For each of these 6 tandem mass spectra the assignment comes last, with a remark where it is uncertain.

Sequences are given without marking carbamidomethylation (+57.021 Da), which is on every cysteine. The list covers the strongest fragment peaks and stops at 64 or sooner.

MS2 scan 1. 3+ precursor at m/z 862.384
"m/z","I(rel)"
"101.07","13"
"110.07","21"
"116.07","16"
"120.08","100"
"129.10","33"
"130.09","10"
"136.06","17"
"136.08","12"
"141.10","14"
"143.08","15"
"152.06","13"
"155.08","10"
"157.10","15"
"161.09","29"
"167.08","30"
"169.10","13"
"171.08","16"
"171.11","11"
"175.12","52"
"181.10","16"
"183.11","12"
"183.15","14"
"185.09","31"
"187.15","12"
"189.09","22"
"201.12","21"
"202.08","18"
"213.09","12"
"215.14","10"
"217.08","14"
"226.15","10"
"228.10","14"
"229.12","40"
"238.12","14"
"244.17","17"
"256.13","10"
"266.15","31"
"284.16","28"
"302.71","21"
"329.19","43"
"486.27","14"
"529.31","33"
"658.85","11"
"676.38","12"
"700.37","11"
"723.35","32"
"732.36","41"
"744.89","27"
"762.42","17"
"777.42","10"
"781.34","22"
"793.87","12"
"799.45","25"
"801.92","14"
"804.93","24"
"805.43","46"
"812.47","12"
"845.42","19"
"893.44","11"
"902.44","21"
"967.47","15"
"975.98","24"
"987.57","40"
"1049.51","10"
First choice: TSGGSFFNSNPNRSSTS[Phospho]TFPGTVR (35%); or TSGGSFFNSNPNRSS[Phospho]TSTFPGTVR (20%); or TSGGSFFNSNPNRSST[Phospho]STFPGTVR (15%); or TSGGSFFNSNPNRS[Phospho]STSTFPGTVR (15%)
Positional isomers that this scan does not fully resolve.
Neutral mass: 2584.130 Da
Peak identities, assuming the first:
m/z 120.08: imm(F)
m/z 161.09: a2
m/z 171.08: b2-H2O
m/z 175.12: y1
m/z 189.09: b2
m/z 202.08: int SGG
m/z 228.10: b3-H2O
m/z 238.12: int PGT-H2O
m/z 256.13: int PGT
m/z 529.31: y5
m/z 676.38: y6
m/z 744.89: y14-H3PO4^2
m/z 777.42: y7
m/z 793.87: y14^2
m/z 801.92: y15-H3PO4^2
m/z 845.42: y16-H3PO4^2
m/z 902.44: y17-H3PO4^2
m/z 975.98: y18-H3PO4^2
m/z 1049.51: y19-H3PO4^2

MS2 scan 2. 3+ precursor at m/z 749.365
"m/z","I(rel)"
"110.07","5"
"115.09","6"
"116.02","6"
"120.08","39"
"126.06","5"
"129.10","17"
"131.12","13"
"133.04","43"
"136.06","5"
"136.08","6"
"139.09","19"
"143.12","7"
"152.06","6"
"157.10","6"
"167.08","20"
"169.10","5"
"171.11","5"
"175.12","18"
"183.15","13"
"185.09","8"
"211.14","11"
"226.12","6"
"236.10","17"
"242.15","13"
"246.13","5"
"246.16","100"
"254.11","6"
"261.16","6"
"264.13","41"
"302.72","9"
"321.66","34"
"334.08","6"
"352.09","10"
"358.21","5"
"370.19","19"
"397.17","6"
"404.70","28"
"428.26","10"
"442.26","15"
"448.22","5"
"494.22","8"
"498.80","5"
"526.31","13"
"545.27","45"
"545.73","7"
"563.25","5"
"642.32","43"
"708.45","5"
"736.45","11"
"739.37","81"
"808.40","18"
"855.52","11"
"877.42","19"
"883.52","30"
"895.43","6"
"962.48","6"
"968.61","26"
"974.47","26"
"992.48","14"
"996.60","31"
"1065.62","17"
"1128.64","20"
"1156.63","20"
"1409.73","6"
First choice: IQQRPLFLCPSS[Phospho]PPPSDAR (98%)
Neutral mass: 2245.073 Da
Peak identities:
m/z 120.08: imm(F)
m/z 133.04: imm(C(cam))
m/z 157.10: int PS-CO
m/z 167.08: int PS-H2O
m/z 175.12: y1
m/z 183.15: int PL-CO
m/z 185.09: int PS
m/z 211.14: int PL
m/z 242.15: b2
m/z 246.16: y2
m/z 261.16: int LF
m/z 264.13: y5-H2O^2
m/z 321.66: y6^2
m/z 334.08: int PSS[Phospho]-H2O
m/z 352.09: int PSS[Phospho]
m/z 358.21: int PLF
m/z 370.19: y7^2
m/z 397.17: int PPSD
m/z 404.70: y8-H3PO4^2
m/z 442.26: b7^2
m/z 448.22: y4
m/z 494.22: int PPPSD
m/z 498.80: b8^2
m/z 526.31: b4
m/z 545.27: y5
m/z 545.73: y10^2
m/z 642.32: y6
m/z 708.45: a6
m/z 736.45: b6
m/z 739.37: y7
m/z 808.40: y8-H3PO4
m/z 855.52: a7
m/z 883.52: b7
m/z 895.43: y9-H3PO4
m/z 968.61: a8
m/z 992.48: y10-H3PO4
m/z 996.60: b8
m/z 1128.64: a9
m/z 1156.63: b9
m/z 1409.73: b12-H3PO4

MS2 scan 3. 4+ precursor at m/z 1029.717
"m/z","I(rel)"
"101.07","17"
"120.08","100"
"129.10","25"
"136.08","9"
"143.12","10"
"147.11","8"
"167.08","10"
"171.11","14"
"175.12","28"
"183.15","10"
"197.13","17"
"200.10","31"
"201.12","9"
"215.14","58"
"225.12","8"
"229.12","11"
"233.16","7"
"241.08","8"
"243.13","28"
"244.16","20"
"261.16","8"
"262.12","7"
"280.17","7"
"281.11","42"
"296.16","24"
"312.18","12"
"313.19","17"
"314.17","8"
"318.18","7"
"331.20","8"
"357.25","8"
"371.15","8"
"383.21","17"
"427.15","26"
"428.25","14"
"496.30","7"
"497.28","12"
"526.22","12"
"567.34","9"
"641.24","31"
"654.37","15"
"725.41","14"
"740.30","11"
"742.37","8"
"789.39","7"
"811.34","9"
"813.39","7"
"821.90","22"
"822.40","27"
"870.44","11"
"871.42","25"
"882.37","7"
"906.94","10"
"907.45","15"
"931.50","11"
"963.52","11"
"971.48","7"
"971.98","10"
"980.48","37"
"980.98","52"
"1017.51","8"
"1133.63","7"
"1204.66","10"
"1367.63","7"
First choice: EIAQPTGDKTAAQFSVS[Phospho]PSTFQS[Phospho]PISSSSFM[Oxidation]ASALAHR (15%); or EIAQPT[Phospho]GDKTAAQFSVS[Phospho]PSTFQSPISSSSFM[Oxidation]ASALAHR (10%); or EIAQPT[Phospho]GDKTAAQFSVSPSTFQS[Phospho]PISSSSFM[Oxidation]ASALAHR (10%); or EIAQPTGDKT[Phospho]AAQFSVS[Phospho]PSTFQSPISSSSFM[Oxidation]ASALAHR (10%)
Positional isomers that this scan does not fully resolve.
Neutral mass: 4114.839 Da
Peak identities, assuming the first:
m/z 101.07: imm(Q)
m/z 120.08: imm(F)
m/z 175.12: y1
m/z 215.14: a2
m/z 225.12: b2-H2O
m/z 243.13: b2
m/z 296.16: b3-H2O
m/z 312.18: y2
m/z 313.19: int IAQ
m/z 314.17: b3
m/z 371.15: int PTGD
m/z 383.21: y3
m/z 496.30: y4
m/z 567.34: y5
m/z 654.37: y6
m/z 725.41: y7
m/z 789.39: y15^2
m/z 1367.63: y13

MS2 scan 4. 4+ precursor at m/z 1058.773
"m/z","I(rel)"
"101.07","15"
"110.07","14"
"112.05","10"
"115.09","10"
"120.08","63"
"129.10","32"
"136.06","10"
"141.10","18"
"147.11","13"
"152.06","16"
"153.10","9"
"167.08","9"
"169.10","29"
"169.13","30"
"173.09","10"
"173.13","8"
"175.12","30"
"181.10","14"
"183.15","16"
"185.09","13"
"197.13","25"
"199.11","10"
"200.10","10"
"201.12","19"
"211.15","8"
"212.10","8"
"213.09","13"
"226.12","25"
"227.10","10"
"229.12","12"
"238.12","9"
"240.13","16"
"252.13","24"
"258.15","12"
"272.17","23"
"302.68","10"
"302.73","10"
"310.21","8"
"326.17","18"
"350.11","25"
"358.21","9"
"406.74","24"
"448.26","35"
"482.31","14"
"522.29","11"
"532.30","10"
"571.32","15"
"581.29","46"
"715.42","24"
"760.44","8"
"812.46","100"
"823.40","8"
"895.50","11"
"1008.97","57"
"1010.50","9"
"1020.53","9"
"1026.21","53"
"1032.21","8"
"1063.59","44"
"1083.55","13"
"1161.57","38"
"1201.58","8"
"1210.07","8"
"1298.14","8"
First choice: EKVDLFVHDPS[Phospho]EPAISHAPTPAPVIETIPAT[Phospho]PPASSVVR (25%); or EKVDLFVHDPSEPAISHAPT[Phospho]PAPVIETIPAT[Phospho]PPASSVVR (25%); or EKVDLFVHDPSEPAIS[Phospho]HAPTPAPVIETIPAT[Phospho]PPASSVVR (10%)
Positional isomers that this scan does not fully resolve.
Neutral mass: 4231.063 Da
Peak identities, assuming the first:
m/z 110.07: imm(H)
m/z 120.08: imm(F)
m/z 141.10: int PA-CO
m/z 169.10: int PA
m/z 169.13: int PV-CO
m/z 173.13: int IS-CO
m/z 175.12: y1
m/z 181.10: int PT-H2O
m/z 183.15: int IP-CO
m/z 185.09: int DP-CO
m/z 197.13: int PV
m/z 199.11: int PT
m/z 201.12: int IS
m/z 211.15: int IP
m/z 213.09: int DP
m/z 227.10: int EP
m/z 229.12: int DL
m/z 240.13: b2-H2O
m/z 258.15: b2
m/z 310.21: int PVI
m/z 350.11: int PAT[Phospho]
m/z 358.21: y7^2
m/z 406.74: y8^2
m/z 448.26: y9-H3PO4^2
m/z 532.30: y11-H3PO4^2
m/z 581.29: y11^2
m/z 715.42: y7
m/z 760.44: y15-H3PO4^2
m/z 812.46: y8
m/z 895.50: y9-H3PO4
m/z 1063.59: y11-H3PO4
m/z 1083.55: b9
m/z 1161.57: y11
m/z 1210.07: b22^2

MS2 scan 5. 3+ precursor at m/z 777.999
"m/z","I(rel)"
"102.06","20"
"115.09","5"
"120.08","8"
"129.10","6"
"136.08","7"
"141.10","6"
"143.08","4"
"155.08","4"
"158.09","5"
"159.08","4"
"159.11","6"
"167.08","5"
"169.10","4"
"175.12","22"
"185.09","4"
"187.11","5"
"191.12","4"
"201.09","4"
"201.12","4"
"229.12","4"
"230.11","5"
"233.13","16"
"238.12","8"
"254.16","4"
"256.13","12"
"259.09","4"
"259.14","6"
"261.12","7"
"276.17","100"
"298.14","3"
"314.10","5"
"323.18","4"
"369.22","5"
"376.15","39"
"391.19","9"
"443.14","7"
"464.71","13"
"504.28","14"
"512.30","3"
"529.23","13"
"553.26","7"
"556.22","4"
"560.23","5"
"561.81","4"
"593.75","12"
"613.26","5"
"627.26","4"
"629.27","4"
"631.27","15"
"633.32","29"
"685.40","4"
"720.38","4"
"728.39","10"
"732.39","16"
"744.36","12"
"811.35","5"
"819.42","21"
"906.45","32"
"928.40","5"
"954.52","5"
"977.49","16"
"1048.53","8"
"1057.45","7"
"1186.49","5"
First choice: PYDPSALS[Phospho]DEEAASSVELDTR (99%)
Neutral mass: 2330.975 Da
Peak identities:
m/z 102.06: imm(E)
m/z 115.09: int AA-CO
m/z 136.08: imm(Y)
m/z 143.08: int AA
m/z 158.09: y1-NH3
m/z 159.08: int SA
m/z 159.11: int SV-CO
m/z 167.08: int PS-H2O
m/z 169.10: int SV-H2O
m/z 175.12: y1
m/z 185.09: int PS
m/z 187.11: int SV
m/z 201.09: int EA
m/z 201.12: int VE-CO
m/z 229.12: int VE
m/z 230.11: int AAS
m/z 233.13: a2
m/z 238.12: int PSA-H2O
m/z 256.13: int PSA
m/z 259.09: int EE
m/z 259.14: y2-NH3
m/z 261.12: b2
m/z 276.17: y2
m/z 376.15: b3
m/z 391.19: y3
m/z 504.28: y4
m/z 560.23: b5
m/z 613.26: b6-H2O
m/z 631.27: b6
m/z 633.32: y5
m/z 732.39: y6
m/z 744.36: b7
m/z 819.42: y7
m/z 906.45: y8
m/z 928.40: b9-H3PO4
m/z 977.49: y9
m/z 1048.53: y10
m/z 1057.45: b10-H3PO4
m/z 1186.49: b11-H3PO4

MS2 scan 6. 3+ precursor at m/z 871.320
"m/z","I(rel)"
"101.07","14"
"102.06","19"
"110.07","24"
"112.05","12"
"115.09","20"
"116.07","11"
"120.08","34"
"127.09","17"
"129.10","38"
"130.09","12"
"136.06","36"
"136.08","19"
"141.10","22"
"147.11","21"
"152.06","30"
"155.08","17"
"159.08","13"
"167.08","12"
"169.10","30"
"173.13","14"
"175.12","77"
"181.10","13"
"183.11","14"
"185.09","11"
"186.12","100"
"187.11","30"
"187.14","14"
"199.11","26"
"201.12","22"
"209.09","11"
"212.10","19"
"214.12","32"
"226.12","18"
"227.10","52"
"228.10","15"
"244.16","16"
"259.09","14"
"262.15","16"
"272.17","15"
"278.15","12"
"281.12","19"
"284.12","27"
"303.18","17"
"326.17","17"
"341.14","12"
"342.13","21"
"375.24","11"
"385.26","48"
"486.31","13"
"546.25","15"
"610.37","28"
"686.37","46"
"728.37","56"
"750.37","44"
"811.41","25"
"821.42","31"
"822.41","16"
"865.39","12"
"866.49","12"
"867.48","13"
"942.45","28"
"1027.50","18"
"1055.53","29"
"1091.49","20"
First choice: NVEEDNES[Phospho]DLS[Phospho]EPEDPMM[Oxidation]LSR (50%); or NVEEDNES[Phospho]DLS[Phospho]EPEDPM[Oxidation]MLSR (35%)
Positional isomers that this scan does not fully resolve.
Neutral mass: 2610.938 Da
Peak identities, assuming the first:
m/z 102.06: imm(E)
m/z 175.12: y1
m/z 186.12: a2
m/z 214.12: b2
m/z 262.15: y2
m/z 342.13: int PED
m/z 375.24: y3
m/z 546.25: y9^2
m/z 686.37: y6-CH4SO
m/z 750.37: y6
m/z 865.39: y7
m/z 1091.49: y9

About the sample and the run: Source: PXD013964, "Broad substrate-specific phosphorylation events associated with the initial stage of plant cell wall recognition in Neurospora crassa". Sample origin: Neurospora crassa. The peptides come from proteins digested with trypsin. Instrument of acquisition: Q Exactive.